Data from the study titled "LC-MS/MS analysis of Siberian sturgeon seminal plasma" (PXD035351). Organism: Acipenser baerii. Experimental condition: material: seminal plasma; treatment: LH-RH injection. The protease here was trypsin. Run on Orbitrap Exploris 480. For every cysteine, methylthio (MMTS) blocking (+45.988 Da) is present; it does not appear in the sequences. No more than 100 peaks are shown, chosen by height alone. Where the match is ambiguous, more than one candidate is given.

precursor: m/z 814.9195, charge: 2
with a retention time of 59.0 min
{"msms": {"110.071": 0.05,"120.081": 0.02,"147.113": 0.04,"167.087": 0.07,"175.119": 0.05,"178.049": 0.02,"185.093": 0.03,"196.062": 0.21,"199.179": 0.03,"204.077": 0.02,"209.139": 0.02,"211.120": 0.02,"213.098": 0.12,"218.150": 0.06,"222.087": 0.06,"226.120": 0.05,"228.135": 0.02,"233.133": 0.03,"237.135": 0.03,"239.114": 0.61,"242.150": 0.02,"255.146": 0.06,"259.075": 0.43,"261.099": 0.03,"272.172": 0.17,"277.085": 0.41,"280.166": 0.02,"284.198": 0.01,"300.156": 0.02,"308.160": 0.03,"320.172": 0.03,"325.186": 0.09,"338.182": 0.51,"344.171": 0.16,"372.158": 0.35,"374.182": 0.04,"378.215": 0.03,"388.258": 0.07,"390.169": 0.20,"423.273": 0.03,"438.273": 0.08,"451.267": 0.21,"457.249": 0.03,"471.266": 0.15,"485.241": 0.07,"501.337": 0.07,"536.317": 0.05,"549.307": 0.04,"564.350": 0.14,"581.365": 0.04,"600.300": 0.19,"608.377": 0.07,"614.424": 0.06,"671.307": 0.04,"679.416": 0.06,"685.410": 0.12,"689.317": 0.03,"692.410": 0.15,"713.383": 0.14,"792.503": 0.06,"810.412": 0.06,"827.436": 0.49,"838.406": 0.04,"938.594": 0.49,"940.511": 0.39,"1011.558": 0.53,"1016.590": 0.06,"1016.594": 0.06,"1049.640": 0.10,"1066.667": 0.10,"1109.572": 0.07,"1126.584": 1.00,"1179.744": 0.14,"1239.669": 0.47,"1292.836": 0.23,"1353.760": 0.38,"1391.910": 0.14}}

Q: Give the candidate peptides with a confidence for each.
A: EM(+15.99)LLDALNLEQAPR (prob. 0.99)

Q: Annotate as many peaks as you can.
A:
y1	175.12
y2	272.17
y4	471.27
y7	827.44
y8	940.51
y9	1011.56
y10	1126.58
y11	1239.67
b2	277.09
b3	390.17
b6	689.32
y2-NH3	255.15
y7-NH3	810.41
b2-H2O	259.08
b3-H2O	372.16
b4-H2O	485.24
b6-H2O	671.31
int LN	228.14
int LDA	300.16
Likely also present: THVLLQPQVILGIAK/2 at m/z 815.50, with y1 147.11, y2 218.15, b2 239.11, b3 338.18, y4 388.26, b4 451.27, y5 501.34, b5 564.35, y6 614.42, b6 692.41, b9 1016.59, y10 1066.67, y11 1179.74, y12 1292.84